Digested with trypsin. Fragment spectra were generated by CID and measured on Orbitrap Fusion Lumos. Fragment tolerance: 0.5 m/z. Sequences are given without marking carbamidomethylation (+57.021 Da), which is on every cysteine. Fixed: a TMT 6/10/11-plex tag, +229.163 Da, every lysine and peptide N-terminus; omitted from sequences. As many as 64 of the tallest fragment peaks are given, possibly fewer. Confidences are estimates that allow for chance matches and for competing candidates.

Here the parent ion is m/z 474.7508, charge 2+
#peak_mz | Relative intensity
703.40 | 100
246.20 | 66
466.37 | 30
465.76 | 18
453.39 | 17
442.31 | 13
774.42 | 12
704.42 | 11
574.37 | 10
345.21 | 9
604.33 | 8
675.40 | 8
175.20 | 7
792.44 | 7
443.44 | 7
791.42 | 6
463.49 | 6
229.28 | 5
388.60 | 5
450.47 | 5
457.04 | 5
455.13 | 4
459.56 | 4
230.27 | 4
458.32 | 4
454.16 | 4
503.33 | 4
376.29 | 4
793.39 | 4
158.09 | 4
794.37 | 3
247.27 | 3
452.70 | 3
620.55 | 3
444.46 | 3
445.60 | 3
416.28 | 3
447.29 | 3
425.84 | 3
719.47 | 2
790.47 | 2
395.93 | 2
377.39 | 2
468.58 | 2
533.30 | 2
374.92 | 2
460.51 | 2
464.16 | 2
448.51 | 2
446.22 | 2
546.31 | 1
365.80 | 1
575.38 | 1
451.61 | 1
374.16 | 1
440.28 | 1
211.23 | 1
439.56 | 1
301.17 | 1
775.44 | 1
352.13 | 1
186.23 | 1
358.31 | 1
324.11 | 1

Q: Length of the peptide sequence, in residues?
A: 7 amino acid residues.

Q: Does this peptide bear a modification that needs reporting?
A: No, there is none to report.

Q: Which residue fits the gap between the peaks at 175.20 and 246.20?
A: It works out to 71.00, which fits alanine (A) (residue mass 71.04).

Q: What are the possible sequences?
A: DASAEAR
How sure: 99%

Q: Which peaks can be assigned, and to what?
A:
703.40 → b5
246.20 → y2
465.76 → p-H2O 2+
774.42 → b6
704.42 → b5 isotope
574.37 → b4
345.21 → b1
604.33 → y6
675.40 → a5
175.20 → y1
503.33 → b3
158.09 → y1-NH3
416.28 → b2
575.38 → b4 isotope
775.44 → b6 isotope

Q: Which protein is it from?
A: Mitochondrial import inner membrane translocase subunit Tim29 (TIMM29, Q9BSF4), residues 48 to 54.

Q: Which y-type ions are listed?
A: y1, y2 and y6.

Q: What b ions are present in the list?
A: b1, b2, b3, b4, b5 and b6.

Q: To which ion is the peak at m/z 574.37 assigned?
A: m/z 574.37: b4, the first 4 residues (DASA), charge 1+.